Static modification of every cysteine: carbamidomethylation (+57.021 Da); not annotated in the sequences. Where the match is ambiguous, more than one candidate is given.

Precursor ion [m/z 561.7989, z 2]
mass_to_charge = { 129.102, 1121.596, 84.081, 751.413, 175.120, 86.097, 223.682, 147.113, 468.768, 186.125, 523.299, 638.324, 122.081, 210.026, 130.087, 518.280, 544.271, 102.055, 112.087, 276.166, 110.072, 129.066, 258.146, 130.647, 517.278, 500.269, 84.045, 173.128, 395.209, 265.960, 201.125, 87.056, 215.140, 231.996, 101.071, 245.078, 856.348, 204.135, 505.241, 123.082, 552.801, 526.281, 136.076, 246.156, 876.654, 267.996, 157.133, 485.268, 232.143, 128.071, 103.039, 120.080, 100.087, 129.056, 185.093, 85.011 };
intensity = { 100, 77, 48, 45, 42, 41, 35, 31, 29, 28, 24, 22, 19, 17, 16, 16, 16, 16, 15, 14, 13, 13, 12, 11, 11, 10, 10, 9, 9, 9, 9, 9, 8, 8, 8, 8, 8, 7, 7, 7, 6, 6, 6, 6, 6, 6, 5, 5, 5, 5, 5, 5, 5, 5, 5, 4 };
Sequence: ADGKLDKYGR
Probability: 99%
PTMs: none; Calculated mass: 1121.5829 Da; Mass error: +0.3 ppm; Matched intensity: 34%; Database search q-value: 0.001; Organism: Saccharomyces cerevisiae; Order not shown by the fragments: G3-K4
Matched peaks:
ion	m/z
y1	175.120
y2	232.143
y3	395.209
y4	523.299
y5	638.324
y6	751.413
y8++	468.768
y9++	526.281
b5	485.268
y9-H2O++	517.278
p-H2O++	552.801
imm. K-NH3	84.081
imm. L/I	86.097
imm. R-NH3	112.087
imm. Y	136.076

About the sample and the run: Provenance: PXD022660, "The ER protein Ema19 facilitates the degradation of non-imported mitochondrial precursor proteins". The study covers Chlamydomonas reinhardtii and Saccharomyces cerevisiae. Conditions of this sample: material: cell lysate; medium: full medium with 2% glucose; extract: GFP-Trap co-immunoprecipitation, on-bead tryptic digest. Cleavage enzyme: trypsin. Analysis was carried out on Q Exactive HF. Fragment peaks have been charge-reduced to 1+ wherever their charge could be determined.